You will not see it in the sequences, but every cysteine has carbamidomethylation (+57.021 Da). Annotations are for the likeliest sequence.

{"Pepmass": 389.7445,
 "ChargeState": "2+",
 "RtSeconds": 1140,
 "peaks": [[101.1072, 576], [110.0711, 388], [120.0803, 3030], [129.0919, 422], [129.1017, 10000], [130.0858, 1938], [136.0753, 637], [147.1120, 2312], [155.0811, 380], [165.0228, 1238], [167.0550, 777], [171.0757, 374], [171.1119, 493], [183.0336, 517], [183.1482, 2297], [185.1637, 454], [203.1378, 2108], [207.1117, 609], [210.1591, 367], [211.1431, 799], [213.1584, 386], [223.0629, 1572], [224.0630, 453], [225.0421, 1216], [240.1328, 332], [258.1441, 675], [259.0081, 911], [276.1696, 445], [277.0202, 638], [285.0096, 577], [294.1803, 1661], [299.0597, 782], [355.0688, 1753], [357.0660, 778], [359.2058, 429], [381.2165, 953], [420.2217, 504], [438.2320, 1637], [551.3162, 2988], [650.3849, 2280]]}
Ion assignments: {"147.1120": "y1", "294.1803": "y2", "438.2320": "y4", "551.3162": "y5", "650.3849": "y6", "129.1017": "y1-H2O", "130.0858": "y1-NH3", "276.1696": "y2-H2O", "420.2217": "y4-H2O", "210.1591": "b2-H2O", "211.1431": "b2-NH3", "101.1072": "a1", "240.1328": "int(IGS-H2O)", "258.1441": "int(IGS)", "120.0803": "imm(F)"}
Putative IDs:
1) KVIGSFK | 99%
PTMs: none
Monoisotopic mass: 777.4749 Da
Bond coverage: 5 of 6
Protein match: Translationally-controlled tumor protein homolog (DASC09_011160, A0AAV5QGK0)
Residues: 120-126
Neutral mass: 777.474 Da

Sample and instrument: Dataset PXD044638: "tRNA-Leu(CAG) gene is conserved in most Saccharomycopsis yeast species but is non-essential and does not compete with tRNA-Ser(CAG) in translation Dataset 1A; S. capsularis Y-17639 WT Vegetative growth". The sample under study is from Saccharomycopsis capsularis. Sample conditions: strain: NRRL Y-17639; genotype: wild type; material: cells; medium: YPD agar; time: vegetative growth, 3 days. Protease for the digest: trypsin. Instrument and fragmentation method: Q Exactive, HCD.